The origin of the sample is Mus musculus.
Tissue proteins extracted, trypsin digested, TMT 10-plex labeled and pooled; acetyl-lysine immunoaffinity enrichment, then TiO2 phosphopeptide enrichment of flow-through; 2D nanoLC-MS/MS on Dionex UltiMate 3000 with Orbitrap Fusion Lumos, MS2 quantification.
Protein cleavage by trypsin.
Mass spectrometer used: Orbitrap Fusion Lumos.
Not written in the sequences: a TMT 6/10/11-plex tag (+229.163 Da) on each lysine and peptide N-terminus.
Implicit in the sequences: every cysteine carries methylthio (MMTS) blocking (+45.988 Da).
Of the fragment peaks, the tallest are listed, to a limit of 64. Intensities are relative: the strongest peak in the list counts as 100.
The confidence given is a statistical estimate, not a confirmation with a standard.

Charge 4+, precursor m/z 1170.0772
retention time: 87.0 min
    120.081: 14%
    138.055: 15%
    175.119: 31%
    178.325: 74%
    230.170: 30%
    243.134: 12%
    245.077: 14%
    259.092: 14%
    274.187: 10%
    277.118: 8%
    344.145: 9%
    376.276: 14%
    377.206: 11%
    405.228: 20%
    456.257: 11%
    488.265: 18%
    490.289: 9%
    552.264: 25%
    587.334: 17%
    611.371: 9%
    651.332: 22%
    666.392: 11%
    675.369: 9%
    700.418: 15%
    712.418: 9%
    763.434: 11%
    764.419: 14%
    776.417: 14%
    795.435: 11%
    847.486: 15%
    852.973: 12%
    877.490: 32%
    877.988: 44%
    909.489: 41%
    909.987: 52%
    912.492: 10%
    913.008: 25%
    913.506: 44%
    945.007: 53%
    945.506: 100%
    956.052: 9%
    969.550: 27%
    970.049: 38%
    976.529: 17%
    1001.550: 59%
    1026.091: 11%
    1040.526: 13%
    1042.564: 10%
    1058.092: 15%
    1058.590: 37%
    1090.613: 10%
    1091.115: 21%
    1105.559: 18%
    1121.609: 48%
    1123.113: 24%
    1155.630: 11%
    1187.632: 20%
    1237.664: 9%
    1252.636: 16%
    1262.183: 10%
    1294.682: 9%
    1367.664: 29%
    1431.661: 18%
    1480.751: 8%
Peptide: M(ox)LGQTPTKEELDAIIEEVDEDGSGTIDFEEFLVM(ox)MVR
Estimated confidence: moderate, 75%
Close rivals: M(ox)LGQTPTKEELDAIIEEVDEDGSGTIDFEEFLVMM(ox)VR (very low, 25%)
Same sequence; the site is what is uncertain.
Precursor neutral mass: 4676.280 Da
Explained peaks (first sequence): 175.119 (y1) | 274.187 (y2) | 405.228 (y3) | 552.264 (y4) | 651.332 (y5) | 764.419 (y6) | 1040.526 (y8) | 1431.661 (y11) | 377.206 (b1) | 490.289 (b2) | 675.369 (b4) | 776.417 (b5) | 666.392 (b8(2+)) | 795.435 (b10(2+)) | 909.489 (b12(2+)) | 945.007 (b13(2+)) | 1001.550 (b14(2+)) | 1058.092 (b15(2+)) | 488.265 (y4-CH4SO) | 587.334 (y5-CH4SO) | 700.418 (y6-CH4SO) | 847.486 (y7-CH4SO) | 976.529 (y8-CH4SO) | 1252.636 (y10-CH4SO) | 1367.664 (y11-CH4SO) | 1480.751 (y12-CH4SO) | 611.371 (b4-CH4SO) | 712.418 (b5-CH4SO) | 344.145 (int EVD) | 120.081 (imm(F)) | 230.170 (tag ion) | 909.987 (b12(2+) iso1) | 945.506 (b13(2+) iso1)